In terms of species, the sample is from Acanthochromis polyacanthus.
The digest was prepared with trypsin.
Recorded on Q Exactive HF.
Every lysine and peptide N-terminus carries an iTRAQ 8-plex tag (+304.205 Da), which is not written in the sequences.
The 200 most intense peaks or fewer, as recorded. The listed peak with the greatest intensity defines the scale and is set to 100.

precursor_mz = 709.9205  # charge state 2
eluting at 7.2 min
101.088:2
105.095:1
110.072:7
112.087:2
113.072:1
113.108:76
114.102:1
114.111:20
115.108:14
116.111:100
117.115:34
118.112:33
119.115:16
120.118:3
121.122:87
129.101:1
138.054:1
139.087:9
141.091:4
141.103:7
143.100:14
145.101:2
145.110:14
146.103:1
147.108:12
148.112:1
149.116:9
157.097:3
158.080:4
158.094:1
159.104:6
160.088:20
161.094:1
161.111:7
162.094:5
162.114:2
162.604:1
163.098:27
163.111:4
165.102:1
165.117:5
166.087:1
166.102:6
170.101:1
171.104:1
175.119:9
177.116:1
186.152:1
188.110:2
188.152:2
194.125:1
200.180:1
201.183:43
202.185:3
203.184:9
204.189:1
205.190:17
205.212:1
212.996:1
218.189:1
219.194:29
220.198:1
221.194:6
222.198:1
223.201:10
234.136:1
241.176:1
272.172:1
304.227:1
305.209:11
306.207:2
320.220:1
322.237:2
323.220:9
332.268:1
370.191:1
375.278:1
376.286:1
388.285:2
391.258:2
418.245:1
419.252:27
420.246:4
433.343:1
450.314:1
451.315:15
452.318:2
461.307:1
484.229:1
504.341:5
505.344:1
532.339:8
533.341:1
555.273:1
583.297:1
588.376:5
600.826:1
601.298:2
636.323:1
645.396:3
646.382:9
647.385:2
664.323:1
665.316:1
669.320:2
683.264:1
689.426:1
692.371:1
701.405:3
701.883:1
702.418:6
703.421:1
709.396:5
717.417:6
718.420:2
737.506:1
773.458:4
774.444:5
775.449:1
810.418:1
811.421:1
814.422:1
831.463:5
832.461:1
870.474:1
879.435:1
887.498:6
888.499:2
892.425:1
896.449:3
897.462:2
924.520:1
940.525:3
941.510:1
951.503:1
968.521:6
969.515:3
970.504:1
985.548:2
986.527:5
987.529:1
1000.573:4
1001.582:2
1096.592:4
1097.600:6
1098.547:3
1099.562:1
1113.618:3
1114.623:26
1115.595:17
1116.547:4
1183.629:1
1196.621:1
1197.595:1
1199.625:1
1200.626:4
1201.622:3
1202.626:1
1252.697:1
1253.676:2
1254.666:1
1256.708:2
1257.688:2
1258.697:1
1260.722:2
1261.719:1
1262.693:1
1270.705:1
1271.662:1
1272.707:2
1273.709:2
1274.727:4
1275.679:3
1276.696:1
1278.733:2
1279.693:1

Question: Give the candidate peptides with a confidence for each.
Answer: NINAGGHK (99%)

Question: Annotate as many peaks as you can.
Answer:
- 110.07: imm. H
- 113.11: reporter
- 114.10: reporter
- 114.11: reporter
- 115.11: reporter
- 116.11: reporter
- 117.12: reporter
- 118.11: reporter
- 119.12: reporter
- 120.12: reporter
- 121.12: reporter
- 391.26: a1
- 419.25: b1
- 451.32: y1
- 452.32: y1 M+1
- 504.34: a2
- 505.34: a2 M+1
- 532.34: b2
- 533.34: b2 M+1
- 588.38: y2
- 645.40: y3
- 646.38: b3
- 647.39: b3 M+1
- 689.43: a4
- 701.41: parent-NH3²⁺
- 702.42: y4
- 703.42: y4 M+1
- 717.42: b4
- 718.42: b4 M+1
- 773.46: y5
- 774.44: b5
- 775.45: b5 M+1
- 831.46: b6
- 832.46: b6 M+1
- 870.47: y6-NH3
- 887.50: y6
- 888.50: y6 M+1
- 940.53: a7
- 951.50: b7-NH3
- 968.52: b7
- 1000.57: y7
- 1001.58: y7 M+1